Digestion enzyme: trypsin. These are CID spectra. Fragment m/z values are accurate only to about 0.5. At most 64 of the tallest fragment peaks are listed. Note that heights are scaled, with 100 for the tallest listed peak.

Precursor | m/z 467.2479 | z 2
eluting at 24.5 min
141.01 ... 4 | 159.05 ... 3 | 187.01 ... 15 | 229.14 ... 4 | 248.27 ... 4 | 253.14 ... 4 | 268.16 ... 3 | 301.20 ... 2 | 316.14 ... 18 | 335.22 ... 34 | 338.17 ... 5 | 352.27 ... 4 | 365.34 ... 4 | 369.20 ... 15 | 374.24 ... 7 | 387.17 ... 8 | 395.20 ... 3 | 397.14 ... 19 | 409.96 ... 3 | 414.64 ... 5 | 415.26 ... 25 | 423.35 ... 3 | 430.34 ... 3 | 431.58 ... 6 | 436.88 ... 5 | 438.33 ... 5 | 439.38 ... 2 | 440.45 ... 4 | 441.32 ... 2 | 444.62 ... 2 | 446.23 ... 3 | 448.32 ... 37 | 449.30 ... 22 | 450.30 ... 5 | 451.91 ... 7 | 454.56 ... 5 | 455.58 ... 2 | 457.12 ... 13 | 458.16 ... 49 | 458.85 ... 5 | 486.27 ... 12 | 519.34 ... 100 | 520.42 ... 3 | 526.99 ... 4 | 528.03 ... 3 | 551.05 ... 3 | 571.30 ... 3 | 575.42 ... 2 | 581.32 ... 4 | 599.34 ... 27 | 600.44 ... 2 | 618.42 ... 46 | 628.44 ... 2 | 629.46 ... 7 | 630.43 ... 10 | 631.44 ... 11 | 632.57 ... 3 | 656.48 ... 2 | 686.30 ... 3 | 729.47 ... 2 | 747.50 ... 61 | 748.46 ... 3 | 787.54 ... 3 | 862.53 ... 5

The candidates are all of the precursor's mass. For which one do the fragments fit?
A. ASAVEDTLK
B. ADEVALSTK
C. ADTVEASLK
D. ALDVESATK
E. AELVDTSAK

Final answer: B, ADEVALSTK.

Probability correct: 99%
Peak identities: y5 (519.34), y7 (747.50), precursor-18(2+) (458.16), y6 (618.42), y4 (448.32), y3 (335.22), b6 (599.34), b4 (415.26), b4-18 (397.14), b3 (316.14), b2 (187.01), b5 (486.27), a4 (387.17), y8 (862.53), b6-18 (581.32), y2 (248.27), y5+i (520.42), a2 (159.05), b7 (686.30), a6 (571.30), y4-18 (430.34), y7+i (748.46), b8 (787.54), y7-18 (729.47)